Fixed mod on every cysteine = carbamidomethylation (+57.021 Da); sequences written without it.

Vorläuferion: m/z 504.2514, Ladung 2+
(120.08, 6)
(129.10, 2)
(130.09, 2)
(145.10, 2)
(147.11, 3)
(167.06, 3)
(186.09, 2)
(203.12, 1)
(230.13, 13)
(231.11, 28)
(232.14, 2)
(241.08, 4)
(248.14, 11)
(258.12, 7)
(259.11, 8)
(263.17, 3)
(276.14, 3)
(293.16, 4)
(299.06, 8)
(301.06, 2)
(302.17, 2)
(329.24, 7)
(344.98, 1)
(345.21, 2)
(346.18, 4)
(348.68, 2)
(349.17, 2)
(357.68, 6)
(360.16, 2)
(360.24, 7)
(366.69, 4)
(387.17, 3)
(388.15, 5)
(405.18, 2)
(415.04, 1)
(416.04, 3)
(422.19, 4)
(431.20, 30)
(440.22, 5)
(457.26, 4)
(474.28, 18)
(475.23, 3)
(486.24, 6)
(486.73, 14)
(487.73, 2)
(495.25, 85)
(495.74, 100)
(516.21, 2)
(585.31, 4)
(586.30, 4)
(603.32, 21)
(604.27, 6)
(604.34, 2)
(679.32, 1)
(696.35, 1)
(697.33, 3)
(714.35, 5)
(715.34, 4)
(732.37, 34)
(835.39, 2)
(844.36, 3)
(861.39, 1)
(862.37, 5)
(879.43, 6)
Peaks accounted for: 147.11 [y1 +K]; 360.24 [y3 +GR]; 474.28 [y4 +N]; 603.32 [y5 +E]; 302.17 [y5 2+]; 732.37 [y6 +E]; 366.69 [y6 2+]; 879.43 [y7 +F]; 440.22 [y7 2+]; 276.14 [b2 +QF]; 405.18 [b3 +E]; 861.39 [b7]; 431.20 [b7 2+]; 129.10 [y1-H2O]; 130.09 [y1-NH3]; 585.31 [y5-H2O]; 586.30 [y5-NH3]; 293.16 [y5-H2O 2+]; 714.35 [y6-H2O]; 715.34 [y6-NH3]; 357.68 [y6-H2O 2+]; 258.12 [b2-H2O]; 259.11 [b2-NH3]; 387.17 [b3-H2O]; 388.15 [b3-NH3]; 516.21 [b4-H2O]; 844.36 [b7-NH3]; 422.19 [b7-H2O 2+]; 248.14 [a2]; 495.25 [precursor-H2O 2+]; 495.74 [precursor-NH3 2+]; 120.08 [imm F]
Rank 1: QFEENGRK
Certainty: firm, 99%
Elemental formula: C42H66N14O15
Mass error: +5.0 ppm
Intensity explained: 74%
Cleavages seen: 6 of 7
Taxon: Homo sapiens
Measured neutral mass: 1006.488 Da
Residues the ladder does not order: G6-R7

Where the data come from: Organism of origin: Homo sapiens. Peptide fragmentation: HCD.